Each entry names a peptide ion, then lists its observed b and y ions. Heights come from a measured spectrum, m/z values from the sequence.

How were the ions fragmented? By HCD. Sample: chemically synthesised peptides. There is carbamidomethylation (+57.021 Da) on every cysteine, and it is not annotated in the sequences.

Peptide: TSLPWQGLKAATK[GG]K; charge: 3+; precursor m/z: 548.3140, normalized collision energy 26
147.113 2 y1
189.087 10 b2
302.171 2 b3
529.819 1 y9^2+
622.859 5 y10^2+
632.373 2 y5
671.385 100 y11^2+
727.928 19 y12^2+
771.444 5 y13^2+

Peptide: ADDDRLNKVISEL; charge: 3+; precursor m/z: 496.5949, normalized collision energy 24
132.102 86 y1
187.071 41 b2
261.145 4 y2
302.098 4 b3
348.177 7 y3
461.261 3 y4
464.728 3 b8^2+
514.262 9 b9^2+
536.330 3 y9^2+
570.804 15 b10^2+
593.843 14 y10^2+
614.320 11 b11^2+
651.357 100 y11^2+
678.841 59 b12^2+
686.310 3 b6
708.870 63 y12^2+
800.353 6 b7
928.448 1 b8

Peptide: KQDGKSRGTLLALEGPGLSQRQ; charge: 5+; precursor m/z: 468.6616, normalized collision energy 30
147.076 5 y1
259.638 6 y4^2+
303.178 10 y2
316.180 2 y5^2+
372.188 8 b3
393.217 23 y7^2+
395.563 3 b11^3+
419.242 8 b12^3+
421.728 5 y8^2+
431.236 21 y3
456.937 2 b13^3+
479.757 1 b9^2+
499.951 4 b14^3+
518.268 94 y4
518.958 5 b15^3+
536.299 17 b10^2+
557.304 1 b5
570.316 2 b17^3+
578.309 1 y11^2+
592.841 25 b11^2+
628.359 100 b12^2+
631.352 17 y5
684.902 37 b13^2+
688.374 36 y6
691.394 1 y13^2+
749.423 10 b14^2+
777.934 28 b15^2+
785.426 5 y7
842.448 5 y8
854.971 4 b17^2+

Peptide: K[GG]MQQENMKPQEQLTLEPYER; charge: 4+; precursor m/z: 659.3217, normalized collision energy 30
175.119 10 y1
282.642 20 y4^2+
304.162 4 y2
374.186 8 b2
380.176 3 b5^2+
403.706 1 y6^2+
437.198 3 b6^2+
454.230 2 y7^2+
467.225 8 y3
496.231 3 b11^3+
502.244 10 b3
502.718 1 b7^2+
538.917 2 b12^3+
564.278 100 y4
566.766 2 b8^2+
576.612 1 b13^3+
610.294 7 b14^3+
615.292 1 b9^2+
630.303 6 b4
679.321 10 b10^2+
693.320 35 y5
743.842 19 b11^2+
759.345 6 b5
806.404 32 y6
807.872 31 b12^2+
864.414 11 b13^2+
873.388 4 b6
907.452 34 y7
914.938 9 b14^2+
971.480 2 b15^2+
1004.429 7 b7
1020.536 7 y8
1132.524 3 b8

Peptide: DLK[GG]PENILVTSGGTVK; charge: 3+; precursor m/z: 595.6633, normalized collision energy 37
147.113 13 y1
229.118 10 b2
246.181 11 y2
347.229 7 y3
404.250 10 y4
406.201 2 b6^2+
461.272 23 y5
462.743 2 b7^2+
471.256 55 b3
548.304 43 y6
649.352 100 y7
657.867 1 y13^2+
697.352 11 b5
748.420 85 y8
778.936 1 y14^2+
811.394 31 b6
861.504 34 y9
924.479 31 b7
974.588 2 y10
1037.563 5 b8
1088.631 3 y11
1217.674 1 y12

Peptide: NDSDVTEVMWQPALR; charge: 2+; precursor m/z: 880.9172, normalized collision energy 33
175.119 84 y1
230.077 37 b2
317.109 8 b3
432.136 55 b4
456.293 87 y4
531.205 13 b5
584.352 35 y5
632.252 2 b6
761.295 10 b7
770.431 66 y6
860.363 4 b8
901.471 100 y7
1000.540 61 y8
1129.582 54 y9
1230.630 91 y10
1329.698 17 y11
1444.725 12 y12
1531.757 4 y13

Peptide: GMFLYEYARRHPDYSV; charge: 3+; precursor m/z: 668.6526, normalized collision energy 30
118.086 7 y1
189.069 11 b2
205.118 4 y2
336.138 16 b3
449.222 2 b4
580.261 5 y5
632.315 8 y10^2+
696.836 15 y11^2+
712.848 2 b11^2+
778.368 91 y12^2+
818.888 7 b13^2+
834.910 71 y13^2+
900.420 9 b14^2+
908.444 100 y14^2+
943.936 3 b15^2+